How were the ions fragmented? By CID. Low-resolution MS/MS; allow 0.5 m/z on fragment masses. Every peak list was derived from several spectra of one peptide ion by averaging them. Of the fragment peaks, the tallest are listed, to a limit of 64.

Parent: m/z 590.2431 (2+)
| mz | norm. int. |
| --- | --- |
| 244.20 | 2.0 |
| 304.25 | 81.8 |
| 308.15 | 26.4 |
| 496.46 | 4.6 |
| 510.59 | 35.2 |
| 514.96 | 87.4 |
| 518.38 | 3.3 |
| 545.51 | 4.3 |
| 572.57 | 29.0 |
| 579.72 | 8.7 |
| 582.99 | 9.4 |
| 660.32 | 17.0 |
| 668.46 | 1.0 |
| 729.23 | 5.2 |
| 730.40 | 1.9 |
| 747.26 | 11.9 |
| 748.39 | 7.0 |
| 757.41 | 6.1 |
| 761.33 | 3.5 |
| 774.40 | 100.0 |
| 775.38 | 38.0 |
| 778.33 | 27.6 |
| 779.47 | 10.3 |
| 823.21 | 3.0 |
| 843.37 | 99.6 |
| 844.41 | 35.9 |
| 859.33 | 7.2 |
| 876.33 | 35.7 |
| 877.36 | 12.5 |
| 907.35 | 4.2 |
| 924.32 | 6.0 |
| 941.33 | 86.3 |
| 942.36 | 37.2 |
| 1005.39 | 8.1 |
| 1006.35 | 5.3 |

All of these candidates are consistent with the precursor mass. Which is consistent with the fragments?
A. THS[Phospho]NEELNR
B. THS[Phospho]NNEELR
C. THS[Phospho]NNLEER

C

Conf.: confident
Explained peaks: 774.40 y6, 843.37 y7-H3PO4, 941.33 y7, 304.25 y2, 775.38 y6 isotope, 942.36 y7 isotope, 844.41 y7-H3PO4 isotope, 876.33 b7, 778.33 b7-H3PO4, 308.15 b3-H3PO4, 660.32 y5, 877.36 b7 isotope, 747.26 b6, 779.47 b7-H3PO4 isotope, 1005.39 b8, 859.33 b7-NH3, 748.39 b6 isotope, 757.41 y6-NH3, 924.32 y7-NH3, 1006.35 b8 isotope, 729.23 b6-H2O, 907.35 b8-H3PO4